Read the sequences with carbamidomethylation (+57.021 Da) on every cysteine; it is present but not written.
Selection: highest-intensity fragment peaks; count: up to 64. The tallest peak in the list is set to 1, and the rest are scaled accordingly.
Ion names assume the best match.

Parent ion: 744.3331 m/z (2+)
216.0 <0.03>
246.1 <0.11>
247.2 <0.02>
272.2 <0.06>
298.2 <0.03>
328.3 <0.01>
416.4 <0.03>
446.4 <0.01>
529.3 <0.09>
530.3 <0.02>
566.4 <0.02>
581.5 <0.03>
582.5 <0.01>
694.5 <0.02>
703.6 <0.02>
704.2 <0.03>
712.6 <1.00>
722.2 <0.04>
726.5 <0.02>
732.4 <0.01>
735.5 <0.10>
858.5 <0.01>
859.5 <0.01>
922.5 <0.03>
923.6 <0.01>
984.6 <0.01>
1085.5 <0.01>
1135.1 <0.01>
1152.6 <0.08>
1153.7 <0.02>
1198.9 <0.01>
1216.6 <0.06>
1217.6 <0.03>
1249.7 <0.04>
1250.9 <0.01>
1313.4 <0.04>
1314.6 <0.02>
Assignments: y4 566.4, precursor-H2O++ 735.5, b7 922.5, b7 M+1 923.6, b8 1085.5, y9 1216.6, y9 M+1 1217.6
First choice: RDPM[+15.9949]YNEYLDR, 0.90
Modifications: oxidation on M4
Monoisotopic mass: 1486.6511 Da
Precursor mass error: +0.4 ppm
Bonds covered: 3 of 10
From protein: Golgi to ER traffic protein 4 homolog (GET4, Q7L5D6)
Protein positions: 268-278
Taxon: Homo sapiens
Precursor neutral mass: 1486.652 Da

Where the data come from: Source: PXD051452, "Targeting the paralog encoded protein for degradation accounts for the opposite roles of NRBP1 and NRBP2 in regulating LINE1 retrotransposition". This one is from Homo sapiens. Sample conditions: strain: MCF-7; material: cells; extract: immunoprecipitate, in-gel trypsin digest. Proteins were cut into peptides with trypsin. Fragment m/z values are accurate only to about 0.5.